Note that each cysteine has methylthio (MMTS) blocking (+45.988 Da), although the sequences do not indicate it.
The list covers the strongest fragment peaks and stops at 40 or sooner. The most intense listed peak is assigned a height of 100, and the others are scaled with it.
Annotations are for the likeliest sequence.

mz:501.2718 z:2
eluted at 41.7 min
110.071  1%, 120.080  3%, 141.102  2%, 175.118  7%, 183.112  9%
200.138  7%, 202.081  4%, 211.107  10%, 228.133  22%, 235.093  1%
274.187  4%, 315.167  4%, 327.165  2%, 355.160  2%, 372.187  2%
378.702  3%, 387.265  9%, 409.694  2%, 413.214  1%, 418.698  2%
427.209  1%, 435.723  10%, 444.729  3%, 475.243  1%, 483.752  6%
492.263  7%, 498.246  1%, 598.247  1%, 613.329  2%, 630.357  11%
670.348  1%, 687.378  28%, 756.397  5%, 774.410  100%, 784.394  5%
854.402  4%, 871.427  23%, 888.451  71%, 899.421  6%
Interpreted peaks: y1 175.118, a2 200.138, NS internal 202.081, b2-NH3 211.107, b2 228.133, y2 274.187, b3 315.167, b4-NH3 355.160, b4 372.187, y7-H2O++ 378.702, y8-H2O++ 435.723, y8++ 444.729, prec-H2O++ 492.263, b6-NH3 598.247, y5-NH3 613.329, y5 630.357, y6-NH3 670.348, y6 687.378, y7-H2O 756.397, y7 774.410, y8-NH3 871.427, y8 888.451
Proposed peptide: INSGQDLVR (35%); or INSGQDIVR (30%); or LNSGQDLVR (30%)
Mass alone cannot separate the I and L versions.
Measured neutral mass: 1000.529 Da

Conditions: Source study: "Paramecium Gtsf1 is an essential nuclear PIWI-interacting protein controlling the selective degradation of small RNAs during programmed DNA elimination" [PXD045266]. Taxonomy: Paramecium triaurelia. Experimental condition: strain: 51; material: whole cells; time: about 1.5 h before onset of autogamy; extract: anti-FLAG immunoprecipitation. The sample was digested using trypsin. These spectra were measured on LTQ Orbitrap Elite.